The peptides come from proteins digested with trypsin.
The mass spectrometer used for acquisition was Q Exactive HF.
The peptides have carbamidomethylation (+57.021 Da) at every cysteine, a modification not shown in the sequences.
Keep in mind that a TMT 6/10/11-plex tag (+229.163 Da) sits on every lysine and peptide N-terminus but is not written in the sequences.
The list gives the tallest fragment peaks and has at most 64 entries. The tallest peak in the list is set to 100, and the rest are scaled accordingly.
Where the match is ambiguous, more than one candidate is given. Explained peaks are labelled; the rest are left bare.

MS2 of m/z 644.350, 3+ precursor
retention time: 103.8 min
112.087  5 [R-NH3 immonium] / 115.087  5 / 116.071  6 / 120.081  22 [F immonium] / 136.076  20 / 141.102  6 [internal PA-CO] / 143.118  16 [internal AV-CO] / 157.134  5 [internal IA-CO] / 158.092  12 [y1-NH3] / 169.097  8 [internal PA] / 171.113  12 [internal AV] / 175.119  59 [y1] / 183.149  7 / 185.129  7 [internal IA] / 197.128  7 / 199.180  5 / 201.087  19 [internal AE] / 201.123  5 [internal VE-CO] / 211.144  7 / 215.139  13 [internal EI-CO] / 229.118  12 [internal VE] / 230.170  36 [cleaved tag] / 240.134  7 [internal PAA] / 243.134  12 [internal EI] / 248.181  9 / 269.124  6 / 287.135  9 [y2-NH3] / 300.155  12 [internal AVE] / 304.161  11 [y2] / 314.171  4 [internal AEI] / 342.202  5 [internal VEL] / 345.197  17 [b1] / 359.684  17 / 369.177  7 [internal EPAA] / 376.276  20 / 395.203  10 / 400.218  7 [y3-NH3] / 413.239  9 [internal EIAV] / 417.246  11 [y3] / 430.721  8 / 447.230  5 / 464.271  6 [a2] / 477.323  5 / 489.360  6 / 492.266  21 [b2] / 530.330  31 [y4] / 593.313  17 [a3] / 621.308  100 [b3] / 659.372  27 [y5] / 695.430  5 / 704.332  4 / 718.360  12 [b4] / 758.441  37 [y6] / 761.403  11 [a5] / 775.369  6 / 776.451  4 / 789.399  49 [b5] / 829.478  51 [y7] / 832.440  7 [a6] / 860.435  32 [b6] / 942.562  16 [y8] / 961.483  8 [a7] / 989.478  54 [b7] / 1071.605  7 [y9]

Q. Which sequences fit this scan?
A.
* DFEPAAEIAVELLER [99%]

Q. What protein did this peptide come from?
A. 5'-nucleotidase SurE (surE, Q31LH6), residues 138 to 152.

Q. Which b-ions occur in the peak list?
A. b1, b2, b3, b4, b5, b6 and b7.